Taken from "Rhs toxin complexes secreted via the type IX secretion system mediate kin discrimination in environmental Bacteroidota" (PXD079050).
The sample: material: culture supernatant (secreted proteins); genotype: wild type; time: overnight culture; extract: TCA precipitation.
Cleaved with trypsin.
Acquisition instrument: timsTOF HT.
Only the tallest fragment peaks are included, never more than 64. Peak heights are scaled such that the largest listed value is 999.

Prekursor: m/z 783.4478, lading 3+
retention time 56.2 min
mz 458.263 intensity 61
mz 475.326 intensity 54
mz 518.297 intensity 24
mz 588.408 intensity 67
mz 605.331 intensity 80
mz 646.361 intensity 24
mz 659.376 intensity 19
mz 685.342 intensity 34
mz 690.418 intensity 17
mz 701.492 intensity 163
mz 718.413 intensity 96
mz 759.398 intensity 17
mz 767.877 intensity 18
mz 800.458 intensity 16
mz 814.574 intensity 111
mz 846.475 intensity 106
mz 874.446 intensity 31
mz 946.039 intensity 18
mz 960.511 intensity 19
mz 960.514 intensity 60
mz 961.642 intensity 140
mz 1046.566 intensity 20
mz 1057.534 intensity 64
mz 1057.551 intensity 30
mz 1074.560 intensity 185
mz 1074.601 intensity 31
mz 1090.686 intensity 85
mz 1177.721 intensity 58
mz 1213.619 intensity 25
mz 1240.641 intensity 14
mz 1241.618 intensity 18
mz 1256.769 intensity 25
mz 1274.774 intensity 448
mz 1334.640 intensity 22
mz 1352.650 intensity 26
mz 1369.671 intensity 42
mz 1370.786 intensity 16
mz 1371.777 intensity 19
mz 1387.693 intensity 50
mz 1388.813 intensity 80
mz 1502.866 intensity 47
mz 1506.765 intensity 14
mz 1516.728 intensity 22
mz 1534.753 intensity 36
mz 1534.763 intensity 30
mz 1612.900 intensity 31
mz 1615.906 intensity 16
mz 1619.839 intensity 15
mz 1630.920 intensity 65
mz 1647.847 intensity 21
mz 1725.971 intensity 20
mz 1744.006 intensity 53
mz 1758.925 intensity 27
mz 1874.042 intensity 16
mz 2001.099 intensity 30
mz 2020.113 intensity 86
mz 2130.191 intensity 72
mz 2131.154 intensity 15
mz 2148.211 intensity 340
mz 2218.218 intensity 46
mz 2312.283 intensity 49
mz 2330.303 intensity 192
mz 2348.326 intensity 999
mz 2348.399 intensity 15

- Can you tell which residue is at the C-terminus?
  That is lysine (K).

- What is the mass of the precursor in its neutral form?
  The neutral mass is 2347.322 Da, from (m/z − 1.00728) × 3.

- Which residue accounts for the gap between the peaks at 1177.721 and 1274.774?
  A gap of 97.053 fits proline (P), residue mass 97.053.

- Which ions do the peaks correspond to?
  475.326 → y4+
588.408 → y5+
701.492 → y6+
814.574 → y7+
961.642 → y8+
1090.686 → y9+
1177.721 → y10+
1274.774 → y11+
1388.813 → y12+
1502.866 → y13+
1630.920 → y14+
1744.006 → y15+
946.039 → y16++
2020.113 → y17+
2148.211 → y18+
1074.601 → y18++
458.263 → b4+
605.331 → b5+
718.413 → b6+
846.475 → b7+
960.514 → b8+
1074.560 → b9+
1387.693 → b12+
1534.753 → b13+
767.877 → b13++
1647.847 → b14+
1256.769 → y11-H2O+
1371.777 → y12-NH3+
1612.900 → y14-H2O+
1725.971 → y15-H2O+
2130.191 → y18-H2O+
2131.154 → y18-NH3+
1057.534 → b9-NH3+
1240.641 → b11-H2O+
1241.618 → b11-NH3+
1369.671 → b12-H2O+
685.342 → b12-H2O++
1516.728 → b13-H2O+
690.418 → a6+
1046.566 → a9+
1506.765 → a13+
1619.839 → a14+
2348.326 → precursor+
518.297 → int(IKEF)

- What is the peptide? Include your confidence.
  SIKEFLQNNPSEFILLSIKK (firm, 99%)

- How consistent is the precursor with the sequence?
  +2.7 ppm, based on a calculated m/z of 783.4457.

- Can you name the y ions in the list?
  y4, y5, y6, y7, y8, y9, y10, y11, y12, y13, y14, y15, y16, y17 and y18.